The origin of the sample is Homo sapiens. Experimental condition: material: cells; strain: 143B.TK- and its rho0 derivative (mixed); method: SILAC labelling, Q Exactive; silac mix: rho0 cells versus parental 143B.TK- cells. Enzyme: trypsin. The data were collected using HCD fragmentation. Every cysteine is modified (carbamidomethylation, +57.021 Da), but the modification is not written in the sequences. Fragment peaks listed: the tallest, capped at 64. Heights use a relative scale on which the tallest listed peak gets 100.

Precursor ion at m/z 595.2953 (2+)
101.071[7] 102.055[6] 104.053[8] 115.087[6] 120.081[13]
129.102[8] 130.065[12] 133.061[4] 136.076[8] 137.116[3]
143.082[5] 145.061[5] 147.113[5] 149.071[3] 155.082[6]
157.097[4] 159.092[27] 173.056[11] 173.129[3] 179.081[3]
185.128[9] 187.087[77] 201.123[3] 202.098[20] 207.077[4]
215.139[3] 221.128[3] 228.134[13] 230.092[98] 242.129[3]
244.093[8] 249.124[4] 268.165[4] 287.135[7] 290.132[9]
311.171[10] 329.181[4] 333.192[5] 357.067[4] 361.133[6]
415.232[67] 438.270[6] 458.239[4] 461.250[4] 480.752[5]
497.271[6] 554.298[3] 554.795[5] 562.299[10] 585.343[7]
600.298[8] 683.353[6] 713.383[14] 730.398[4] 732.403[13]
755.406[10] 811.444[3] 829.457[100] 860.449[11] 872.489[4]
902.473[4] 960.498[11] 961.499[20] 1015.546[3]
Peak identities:
ion	m/z
y1 +K	147.113
y2 +W	333.192
y3 +Q	461.250
y4 +T	562.299
y6 +GI	732.403
y7 +P	829.457
y7(2+)	415.232
y8 +M	960.498
y8(2+)	480.752
b1 +(carb)-W	230.092
b2 +M	361.133
y1-H2O	129.102
y7-H2O	811.444
a1	202.098
int(PG)	155.082
int(IT)	215.139
int(PGI)	268.165
int(PGITQ)	497.271
int(PGITQW)	683.353
Imm-Q	101.071
Imm-M	104.053
Imm-W	159.092
Top candidate: (carb)-WMPGITQWK
Confidence: secure, 99%
Other possibilities: none close
Calculated monoisotopic mass: 1188.5750 Da
Intensity explained: 55%
Bonds covered: 7 of 8
From protein: RNA cytosine C(5)-methyltransferase NSUN2 (NSUN2, Q08J23)
Position in protein: 357-365
Order not shown by the fragments: G4-I5